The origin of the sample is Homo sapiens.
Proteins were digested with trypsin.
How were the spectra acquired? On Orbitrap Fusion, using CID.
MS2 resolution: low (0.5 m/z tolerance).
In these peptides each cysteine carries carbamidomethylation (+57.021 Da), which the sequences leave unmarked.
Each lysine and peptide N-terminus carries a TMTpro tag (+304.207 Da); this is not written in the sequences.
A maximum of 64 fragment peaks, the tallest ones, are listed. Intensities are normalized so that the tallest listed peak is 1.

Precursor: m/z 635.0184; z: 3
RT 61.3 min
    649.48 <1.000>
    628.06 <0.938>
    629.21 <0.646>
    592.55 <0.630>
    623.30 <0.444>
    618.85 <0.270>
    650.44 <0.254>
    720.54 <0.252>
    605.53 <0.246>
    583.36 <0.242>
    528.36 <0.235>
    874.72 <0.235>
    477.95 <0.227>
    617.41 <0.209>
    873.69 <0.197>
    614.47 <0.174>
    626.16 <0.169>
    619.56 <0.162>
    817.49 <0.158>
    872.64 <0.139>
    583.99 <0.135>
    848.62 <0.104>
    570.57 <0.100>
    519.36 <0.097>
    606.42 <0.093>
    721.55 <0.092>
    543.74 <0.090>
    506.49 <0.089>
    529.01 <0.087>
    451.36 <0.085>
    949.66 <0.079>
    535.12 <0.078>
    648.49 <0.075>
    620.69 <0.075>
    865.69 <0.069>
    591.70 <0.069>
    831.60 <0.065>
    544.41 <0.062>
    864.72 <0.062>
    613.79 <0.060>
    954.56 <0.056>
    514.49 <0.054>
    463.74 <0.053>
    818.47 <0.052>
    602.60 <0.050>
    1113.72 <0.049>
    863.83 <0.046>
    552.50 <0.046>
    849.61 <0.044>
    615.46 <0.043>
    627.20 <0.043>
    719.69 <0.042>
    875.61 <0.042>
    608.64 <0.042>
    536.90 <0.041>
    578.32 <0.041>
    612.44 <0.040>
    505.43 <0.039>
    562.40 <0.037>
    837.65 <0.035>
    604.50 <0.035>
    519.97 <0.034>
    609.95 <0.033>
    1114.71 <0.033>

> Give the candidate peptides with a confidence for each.
TAQPDHTQAPTK
Certainty: 99%

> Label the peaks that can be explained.
y3+ = 649.48 | b9++ = 628.06 | b8++ = 592.55 | b9-H2O++ = 618.85 | y3+ 13C = 650.44 | y4+ = 720.54 | b3+ = 605.53 | b8-H2O++ = 583.36 | b7++ = 528.36 | b6++ = 477.95 | b5+ = 817.49 | y5+ = 848.62 | b7-H2O++ = 519.36 | b3+ 13C = 606.42 | y4+ 13C = 721.55 | y7++ = 543.74 | y1+ = 451.36 | y6+ = 949.66 | y5-NH3+ = 831.60 | b6+ = 954.56 | b5+ 13C = 818.47 | y2+ = 552.50 | y5+ 13C = 849.61

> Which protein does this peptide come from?
Methyl-CpG-binding domain protein 1 (MBD1, Q9UIS9), residues 429 to 440.

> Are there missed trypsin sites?
Zero.